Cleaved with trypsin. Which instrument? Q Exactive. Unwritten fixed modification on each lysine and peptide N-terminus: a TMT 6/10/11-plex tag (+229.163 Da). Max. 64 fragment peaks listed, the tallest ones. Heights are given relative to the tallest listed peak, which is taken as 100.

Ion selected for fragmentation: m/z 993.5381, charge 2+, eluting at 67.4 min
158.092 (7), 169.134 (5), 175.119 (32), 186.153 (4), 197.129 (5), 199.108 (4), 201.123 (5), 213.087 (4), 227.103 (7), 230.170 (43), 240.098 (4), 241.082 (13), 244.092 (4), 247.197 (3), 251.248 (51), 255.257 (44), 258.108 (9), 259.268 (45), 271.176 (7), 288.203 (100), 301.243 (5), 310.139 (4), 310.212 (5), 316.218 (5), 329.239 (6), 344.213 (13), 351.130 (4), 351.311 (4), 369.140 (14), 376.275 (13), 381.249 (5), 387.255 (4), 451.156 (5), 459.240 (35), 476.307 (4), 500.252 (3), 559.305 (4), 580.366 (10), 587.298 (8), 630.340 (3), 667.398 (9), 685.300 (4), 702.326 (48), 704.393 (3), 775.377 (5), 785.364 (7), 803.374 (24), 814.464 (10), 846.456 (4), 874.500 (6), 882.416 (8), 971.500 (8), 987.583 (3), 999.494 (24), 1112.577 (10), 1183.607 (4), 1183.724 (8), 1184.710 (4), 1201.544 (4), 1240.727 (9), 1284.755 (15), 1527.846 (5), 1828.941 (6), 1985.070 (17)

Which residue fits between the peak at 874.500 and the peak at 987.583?
Here the gap is 113.083, a match for leucine or isoleucine (L/I) with its residue mass of 113.084.

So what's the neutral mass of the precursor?
1985.062 Da; that is (m/z − 1.00728) times 2.

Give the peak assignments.
- y1+, 175.119
- y2+, 288.203
- y6+, 704.393
- y8+, 874.500
- y9+, 987.583
- y12+, 1284.755
- y14+, 1527.846
- b1+, 344.213
- b2+, 459.240
- b3+, 587.298
- b4+, 702.326
- b5+, 803.374
- b7+, 999.494
- b8+, 1112.577
- b9+, 1183.607
- y1-NH3+, 158.092
- y2-NH3+, 271.176
- b4-NH3+, 685.300
- b5-H2O+, 785.364
- b6-H2O+, 882.416
- a1+, 316.218
- a3+, 559.305
- a5+, 775.377
- a7+, 971.500
- internal PV-CO, 169.134
- internal PV, 197.129
- internal TP, 199.108
- internal SL, 201.123
- internal DQ, 244.092
- internal PVI, 310.212
- internal PVIA, 381.249
- cleaved tag, 230.170

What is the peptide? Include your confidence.
1) NDQDTPVIAVSLTDIR [99%]

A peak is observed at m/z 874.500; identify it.
That peak, m/z 874.500, is y8+: the last 8 residues (AVSLTDIR), charge 1+.

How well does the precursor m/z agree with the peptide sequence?
Calc. m/z 993.5389, error -0.8 ppm.

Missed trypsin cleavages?
None present.